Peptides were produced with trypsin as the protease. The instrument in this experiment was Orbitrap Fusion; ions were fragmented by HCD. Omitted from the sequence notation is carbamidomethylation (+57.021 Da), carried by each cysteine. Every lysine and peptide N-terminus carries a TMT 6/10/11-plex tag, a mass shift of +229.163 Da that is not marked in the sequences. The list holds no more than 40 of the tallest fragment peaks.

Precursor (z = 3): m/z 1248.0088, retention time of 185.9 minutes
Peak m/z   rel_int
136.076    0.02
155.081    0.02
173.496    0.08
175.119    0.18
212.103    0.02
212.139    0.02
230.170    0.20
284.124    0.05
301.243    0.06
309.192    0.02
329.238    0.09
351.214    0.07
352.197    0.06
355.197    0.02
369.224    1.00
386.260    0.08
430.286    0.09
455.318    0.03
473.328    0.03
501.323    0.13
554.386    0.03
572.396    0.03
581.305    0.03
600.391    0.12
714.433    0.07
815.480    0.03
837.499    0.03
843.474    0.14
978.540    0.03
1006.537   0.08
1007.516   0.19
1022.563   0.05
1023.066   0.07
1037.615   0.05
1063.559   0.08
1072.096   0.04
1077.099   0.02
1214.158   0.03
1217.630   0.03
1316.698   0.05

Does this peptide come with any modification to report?
Modifications to report: none.

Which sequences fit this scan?
VTAVNEYGPGVPADVPKPVLASDPLSEPDPPR (prob. 0.99)

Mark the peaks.
mz,ion
175.119,y1
369.224,y3
581.305,y5
1007.516,y9
1022.563,y17++
1072.096,y18++
329.238,b1
430.286,b2
501.323,b3
600.391,b4
714.433,b5
843.474,b6
1006.537,b7
1063.559,b8
1217.630,b10
1316.698,b11
1077.099,b17++
351.214,y3-H2O
352.197,y3-NH3
301.243,a1
473.328,a3
572.396,a4
815.480,a6
978.540,a7
155.081,internal-GP
212.103,internal-GPG
284.124,internal-PAD
455.318,internal-PK
554.386,internal-VPK
837.499,internal-PADVPK
136.076,Imm-Y
230.170,intact tag
1023.066,y17++ iso1

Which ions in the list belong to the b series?
b1, b2, b3, b4, b5, b6, b7, b8, b10, b11 and b17.

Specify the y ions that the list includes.
y1, y3, y5, y9, y17 and y18.